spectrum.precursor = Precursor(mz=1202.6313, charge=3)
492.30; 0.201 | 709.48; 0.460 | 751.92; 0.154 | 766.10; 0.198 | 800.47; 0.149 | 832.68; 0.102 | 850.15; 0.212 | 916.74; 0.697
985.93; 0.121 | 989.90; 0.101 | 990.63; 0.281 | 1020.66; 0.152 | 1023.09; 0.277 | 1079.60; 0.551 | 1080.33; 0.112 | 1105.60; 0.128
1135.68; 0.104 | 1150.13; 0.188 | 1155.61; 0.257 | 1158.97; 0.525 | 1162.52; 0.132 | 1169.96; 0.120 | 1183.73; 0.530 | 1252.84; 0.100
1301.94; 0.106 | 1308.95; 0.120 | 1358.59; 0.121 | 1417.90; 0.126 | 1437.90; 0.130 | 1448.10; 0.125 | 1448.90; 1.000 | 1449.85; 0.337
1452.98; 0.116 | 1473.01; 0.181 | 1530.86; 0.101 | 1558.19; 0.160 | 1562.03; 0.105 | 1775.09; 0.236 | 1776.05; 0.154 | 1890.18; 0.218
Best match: (+229.16)-FDGILGMGYPHISVN(+0.98)NVLPVFDNLMQQK(+229.16), probability 0.85 or (+229.16)-FDGILGMGYPHISVNN(+0.98)VLPVFDNLMQQK(+229.16), probability 0.10
Elemental formula: C159[13C]8H259N37[15N]2O45S2; Monoisotopic mass: 3604.8828 Da; Mass error: -3.0 ppm; Explained intensity: 72%; Neutral mass: 3604.872 Da
Identified fragments (best match):
492.30; 0.201 (b2) | 709.48; 0.460 (b11 2+) | 751.92; 0.154 (n/a) | 766.10; 0.198 (b12 2+) | 800.47; 0.149 (n/a) | 832.68; 0.102 (b6) | 850.15; 0.212 (b14-H2O 2+) | 916.74; 0.697 (b15 2+)
985.93; 0.121 (n/a) | 989.90; 0.101 (n/a) | 990.63; 0.281 (y6) | 1020.66; 0.152 (b8) | 1023.09; 0.277 (b17 2+) | 1079.60; 0.551 (b18 2+) | 1080.33; 0.112 (n/a) | 1105.60; 0.128 (y7)
1135.68; 0.104 (n/a) | 1150.13; 0.188 (n/a) | 1155.61; 0.257 (n/a) | 1158.97; 0.525 (n/a) | 1162.52; 0.132 (n/a) | 1169.96; 0.120 (n/a) | 1183.73; 0.530 (b9) | 1252.84; 0.100 (y8)
1301.94; 0.106 (n/a) | 1308.95; 0.120 (b22 2+) | 1358.59; 0.121 (n/a) | 1417.90; 0.126 (b11) | 1437.90; 0.130 (n/a) | 1448.10; 0.125 (n/a) | 1448.90; 1.000 (y10) | 1449.85; 0.337 (y10 M+1)
1452.98; 0.116 (n/a) | 1473.01; 0.181 (y24 2+) | 1530.86; 0.101 (b12) | 1558.19; 0.160 (y26 2+) | 1562.03; 0.105 (y11) | 1775.09; 0.236 (y13) | 1776.05; 0.154 (y13 M+1) | 1890.18; 0.218 (y14)

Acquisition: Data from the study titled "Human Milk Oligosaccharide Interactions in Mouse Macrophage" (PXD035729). The sample originates from Mus musculus. The sample: strain: RAW 264.7; material: macrophage cells; extract: streptavidin enrichment of probe-crosslinked proteins. The digesting enzyme was trypsin. Fragmented by CID. MS2 resolution: low (0.5 m/z tolerance).